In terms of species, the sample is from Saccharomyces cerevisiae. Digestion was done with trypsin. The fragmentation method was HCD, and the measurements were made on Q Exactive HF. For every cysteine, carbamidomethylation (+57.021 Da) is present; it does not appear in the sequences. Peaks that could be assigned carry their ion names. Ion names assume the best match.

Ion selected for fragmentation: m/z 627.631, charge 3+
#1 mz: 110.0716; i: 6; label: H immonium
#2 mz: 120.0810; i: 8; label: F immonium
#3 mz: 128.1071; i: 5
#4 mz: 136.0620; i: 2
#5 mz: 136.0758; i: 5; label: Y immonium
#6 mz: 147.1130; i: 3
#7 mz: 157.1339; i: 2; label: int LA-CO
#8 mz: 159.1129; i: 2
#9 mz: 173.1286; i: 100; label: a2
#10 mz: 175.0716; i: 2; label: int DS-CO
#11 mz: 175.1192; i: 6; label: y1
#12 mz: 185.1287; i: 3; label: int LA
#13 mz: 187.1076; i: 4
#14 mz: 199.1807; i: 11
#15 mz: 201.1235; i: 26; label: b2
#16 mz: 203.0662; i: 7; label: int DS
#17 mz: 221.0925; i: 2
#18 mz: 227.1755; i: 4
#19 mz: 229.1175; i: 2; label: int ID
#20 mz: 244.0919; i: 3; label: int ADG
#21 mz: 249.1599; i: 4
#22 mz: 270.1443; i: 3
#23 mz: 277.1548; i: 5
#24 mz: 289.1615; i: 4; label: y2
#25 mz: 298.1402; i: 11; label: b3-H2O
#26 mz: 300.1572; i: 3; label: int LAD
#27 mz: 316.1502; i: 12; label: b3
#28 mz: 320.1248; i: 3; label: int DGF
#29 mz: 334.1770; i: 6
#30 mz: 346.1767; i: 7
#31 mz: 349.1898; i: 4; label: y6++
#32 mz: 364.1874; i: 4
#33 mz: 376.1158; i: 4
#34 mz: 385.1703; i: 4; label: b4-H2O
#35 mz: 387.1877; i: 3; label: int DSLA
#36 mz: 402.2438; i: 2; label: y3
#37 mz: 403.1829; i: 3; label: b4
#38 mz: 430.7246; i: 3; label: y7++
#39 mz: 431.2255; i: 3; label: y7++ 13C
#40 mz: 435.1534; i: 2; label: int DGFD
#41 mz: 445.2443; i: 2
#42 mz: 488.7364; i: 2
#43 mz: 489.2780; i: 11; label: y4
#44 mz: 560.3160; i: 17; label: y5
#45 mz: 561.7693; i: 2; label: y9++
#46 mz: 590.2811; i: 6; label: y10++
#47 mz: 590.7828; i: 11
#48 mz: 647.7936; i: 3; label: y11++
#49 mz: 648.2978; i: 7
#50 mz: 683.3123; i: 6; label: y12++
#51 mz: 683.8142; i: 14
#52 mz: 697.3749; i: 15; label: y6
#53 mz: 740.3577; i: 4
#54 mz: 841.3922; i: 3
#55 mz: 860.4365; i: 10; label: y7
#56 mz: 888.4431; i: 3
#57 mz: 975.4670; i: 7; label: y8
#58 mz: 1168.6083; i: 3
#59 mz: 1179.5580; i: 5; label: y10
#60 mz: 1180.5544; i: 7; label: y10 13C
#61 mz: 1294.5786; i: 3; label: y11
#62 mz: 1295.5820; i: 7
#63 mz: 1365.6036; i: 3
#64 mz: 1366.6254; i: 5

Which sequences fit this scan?
SIDSLADGFDYHASINR
Probability correct: 0.99